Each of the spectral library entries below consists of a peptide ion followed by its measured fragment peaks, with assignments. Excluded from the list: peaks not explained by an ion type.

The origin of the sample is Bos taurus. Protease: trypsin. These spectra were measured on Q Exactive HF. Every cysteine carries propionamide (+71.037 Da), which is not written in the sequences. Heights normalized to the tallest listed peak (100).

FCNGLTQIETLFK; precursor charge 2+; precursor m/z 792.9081
120.081 100 "immonium F";
129.102 22 "y1-H2O+";
130.086 13 "y1-NH3+";
147.113 24 "y1+";
277.153 8 "y2-NH3+";
294.125 33 "a2+";
294.180 12 "y2+";
322.121 21 "b2+";
508.312 12 "y4+";
637.360 11 "y5+";
979.544 30 "y8+";
1149.659 14 "y10+";
1263.685 24 "y11+"
P(correct): 0.99

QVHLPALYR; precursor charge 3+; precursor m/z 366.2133
84.045 6 "immonium Q-NH3";
86.097 100 "immonium L/I";
101.071 4 "a1+";
110.071 29 "immonium H";
112.087 2 "immonium R-NH3";
136.076 19 "immonium Y";
141.102 8 "PA-CO internal";
157.133 3 "AL-CO internal";
158.092 4 "y1-NH3+";
169.097 8 "PA internal";
174.094 3 "b3-H2O++";
175.119 31 "y1+";
183.149 3 "LP-CO internal";
185.128 3 "AL internal";
200.139 2 "a2+";
210.123 7 "b2-H2O+";
211.143 3 "LP internal";
223.155 6 "HL-CO internal";
237.135 3 "VH internal";
249.160 3 "LY-CO internal";
251.150 6 "HL internal";
277.153 3 "LY internal";
282.179 5 "LPA internal";
288.169 1 "b5++";
310.181 25 "y5++";
314.681 2 "b6-H2O++";
320.171 9 "y2-H2O+";
321.155 8 "y2-NH3+";
338.182 53 "y2+";
347.183 33 "b3-H2O+";
348.165 49 "b3-NH3+";
350.217 2 "VHL internal";
419.242 3 "HLPA internal";
433.254 13 "y3-H2O+";
451.265 45 "y3+";
460.267 9 "b4-H2O+";
461.251 42 "b4-NH3+";
478.278 7 "b4+";
522.303 37 "y4+";
558.304 7 "b5-NH3+";
602.327 3 "y5-NH3+";
619.355 52 "y5+";
629.342 9 "b6-NH3+";
732.433 5 "y6+"
P(correct): 0.99

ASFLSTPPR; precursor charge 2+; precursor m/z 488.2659
70.065 12 "immonium P";
74.060 15 "immonium T";
86.097 49 "immonium L/I";
120.081 100 "immonium F";
129.112 5 "immonium R";
131.081 7 "a2+";
159.076 9 "b2+";
173.128 8 "LS-CO internal";
175.118 16 "y1+";
201.122 5 "LS internal";
207.113 7 "SF-CO internal";
235.107 8 "SF internal";
261.159 7 "FL internal";
288.134 44 "b3-H2O+";
306.144 14 "b3+";
352.196 9 "y3-NH3+";
369.223 28 "y3+";
470.269 23 "y4+";
539.290 4 "y5-H2O+";
557.302 73 "y5+";
670.384 30 "y6+";
817.454 4 "y7+"
P(correct): 0.99